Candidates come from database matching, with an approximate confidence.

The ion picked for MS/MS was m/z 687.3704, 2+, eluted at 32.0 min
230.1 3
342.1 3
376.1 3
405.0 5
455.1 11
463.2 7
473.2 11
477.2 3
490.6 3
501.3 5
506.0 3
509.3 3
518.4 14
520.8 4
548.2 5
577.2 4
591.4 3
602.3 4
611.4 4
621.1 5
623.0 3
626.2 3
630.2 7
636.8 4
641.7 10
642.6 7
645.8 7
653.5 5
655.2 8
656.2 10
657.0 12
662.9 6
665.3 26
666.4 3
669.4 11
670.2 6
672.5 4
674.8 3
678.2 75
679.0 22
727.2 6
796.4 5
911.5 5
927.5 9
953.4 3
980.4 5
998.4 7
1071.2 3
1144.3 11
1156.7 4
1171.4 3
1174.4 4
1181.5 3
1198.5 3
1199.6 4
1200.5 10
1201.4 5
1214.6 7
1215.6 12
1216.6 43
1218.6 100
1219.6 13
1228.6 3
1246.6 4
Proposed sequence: [TMTpro]-GTYTVTASNR, 0.99
PTMs: a TMTpro tag on the N-terminus; Formula: C52[13C]7H97N15[15N]2O20; Precursor error: -0.6 ppm; Bonds covered: 7 of 9; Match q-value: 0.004; Species: Homo sapiens; Observed mass: 1372.726 Da
Interpreted peaks:
230.1 3 none
342.1 3 none
376.1 3 y_3+
405.0 5 none
455.1 11 none
463.2 7 b_2+
473.2 11 none
477.2 3 none
490.6 3 none
501.3 5 none
506.0 3 none
509.3 3 none
518.4 14 none
520.8 4 none
548.2 5 y_5+
577.2 4 none
591.4 3 none
602.3 4 none
611.4 4 none
621.1 5 none
623.0 3 none
626.2 3 b_3+
630.2 7 y_6-NH3+
636.8 4 none
641.7 10 none
642.6 7 none
645.8 7 none
653.5 5 none
655.2 8 none
656.2 10 none
657.0 12 none
662.9 6 none
665.3 26 none
666.4 3 none
669.4 11 none
670.2 6 none
672.5 4 none
674.8 3 none
678.2 75 precursor-H2O++
679.0 22 none
727.2 6 b_4+
796.4 5 none
911.5 5 y_8+
927.5 9 b_6+
953.4 3 none
980.4 5 b_7-H2O+
998.4 7 b_7+
1071.2 3 none
1144.3 11 none
1156.7 4 none
1171.4 3 none
1174.4 4 none
1181.5 3 b_9-H2O+
1198.5 3 none
1199.6 4 b_9+
1200.5 10 none
1201.4 5 none
1214.6 7 none
1215.6 12 none
1216.6 43 none
1218.6 100 none
1219.6 13 none
1228.6 3 none
1246.6 4 none

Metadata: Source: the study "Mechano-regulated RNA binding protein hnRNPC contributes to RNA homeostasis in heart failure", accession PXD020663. The sample comes from Homo sapiens. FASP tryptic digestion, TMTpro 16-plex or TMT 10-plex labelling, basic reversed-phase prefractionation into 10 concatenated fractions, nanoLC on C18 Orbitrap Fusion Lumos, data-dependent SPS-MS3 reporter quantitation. The proteins had been digested by trypsin. Fragmentation by CID; spectra measured on Orbitrap Fusion Lumos. MS2 resolution: low (0.5 m/z tolerance).